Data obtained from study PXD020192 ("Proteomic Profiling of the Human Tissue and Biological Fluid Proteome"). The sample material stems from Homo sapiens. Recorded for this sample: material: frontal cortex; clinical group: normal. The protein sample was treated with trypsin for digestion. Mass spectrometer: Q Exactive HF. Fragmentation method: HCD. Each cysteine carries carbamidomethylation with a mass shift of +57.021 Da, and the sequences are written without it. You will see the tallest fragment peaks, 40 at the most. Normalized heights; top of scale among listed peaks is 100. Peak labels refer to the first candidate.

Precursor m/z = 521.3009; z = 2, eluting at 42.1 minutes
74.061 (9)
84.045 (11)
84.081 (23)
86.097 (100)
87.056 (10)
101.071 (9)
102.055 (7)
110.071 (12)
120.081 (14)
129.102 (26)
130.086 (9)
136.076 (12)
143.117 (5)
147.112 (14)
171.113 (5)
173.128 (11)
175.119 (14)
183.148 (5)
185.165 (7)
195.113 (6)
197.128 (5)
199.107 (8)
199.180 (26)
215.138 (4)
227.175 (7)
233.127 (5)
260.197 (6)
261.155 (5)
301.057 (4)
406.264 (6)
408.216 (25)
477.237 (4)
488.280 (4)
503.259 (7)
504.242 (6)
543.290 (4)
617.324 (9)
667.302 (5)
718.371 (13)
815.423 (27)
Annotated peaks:
- imm. T, 74.061
- imm. E-H2O, 84.045
- imm. L/I, 86.097
- imm. E, 102.055
- internal-PT-CO, 171.113
- y1, 175.119
- internal-PT, 199.107
- a2, 199.180
- b2, 227.175
- y7 2+, 408.216
- y4, 488.280
- y5, 617.324
- y6, 718.371
- y7, 815.423
Matches: {"LIPTEEALR": 0.99}
Formula: C46H80N12O15; Theoretical neutral mass: 1040.5866 Da; Bonds covered: 5 of 8; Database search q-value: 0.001; Source protein: Plectin (PLEC, Q15149); Observed mass: 1040.587 Da; Stretches of unproven order: E6-L8